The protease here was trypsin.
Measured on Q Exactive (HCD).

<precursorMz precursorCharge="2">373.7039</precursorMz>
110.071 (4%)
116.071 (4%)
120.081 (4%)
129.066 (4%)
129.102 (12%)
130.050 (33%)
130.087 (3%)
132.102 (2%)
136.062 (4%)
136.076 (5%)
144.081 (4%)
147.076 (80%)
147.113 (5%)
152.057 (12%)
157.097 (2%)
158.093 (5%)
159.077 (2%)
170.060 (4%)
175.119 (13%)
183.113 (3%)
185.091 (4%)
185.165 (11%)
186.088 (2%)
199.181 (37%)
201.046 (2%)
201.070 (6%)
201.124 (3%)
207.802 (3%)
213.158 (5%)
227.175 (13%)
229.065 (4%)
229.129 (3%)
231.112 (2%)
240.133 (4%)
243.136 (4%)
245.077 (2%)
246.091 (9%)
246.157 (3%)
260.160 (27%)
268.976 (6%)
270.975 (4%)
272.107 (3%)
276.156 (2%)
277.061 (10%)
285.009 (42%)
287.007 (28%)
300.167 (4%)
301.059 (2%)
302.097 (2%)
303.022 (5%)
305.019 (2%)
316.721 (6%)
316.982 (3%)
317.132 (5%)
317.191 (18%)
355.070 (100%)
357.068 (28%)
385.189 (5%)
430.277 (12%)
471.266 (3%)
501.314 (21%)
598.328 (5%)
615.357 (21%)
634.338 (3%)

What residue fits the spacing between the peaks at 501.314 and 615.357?
Spacing 114.043 -> asparagine (N), residue mass 114.043.

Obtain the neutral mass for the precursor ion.
Computed: 745.393 Da. Method: (m/z − 1.00728) × 2.

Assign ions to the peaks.
175.119: y1
246.157: y2
317.191: y3
430.277: y4
501.314: y5
615.357: y6
246.091: b2
317.132: b3
158.093: y1-NH3
229.129: y2-NH3
300.167: y3-NH3
598.328: y6-NH3
229.065: b2-NH3

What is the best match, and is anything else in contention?
MNAIAAR
Estimated probability: 99%

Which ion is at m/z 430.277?
Assignment for m/z 430.277: y4, i.e. the last 4 residues (IAAR), charge 1+.

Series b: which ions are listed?
b2 and b3.

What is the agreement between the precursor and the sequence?
The expected m/z is 373.7025, making the error +3.7 ppm.

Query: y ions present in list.
y1, y2, y3, y4, y5 and y6.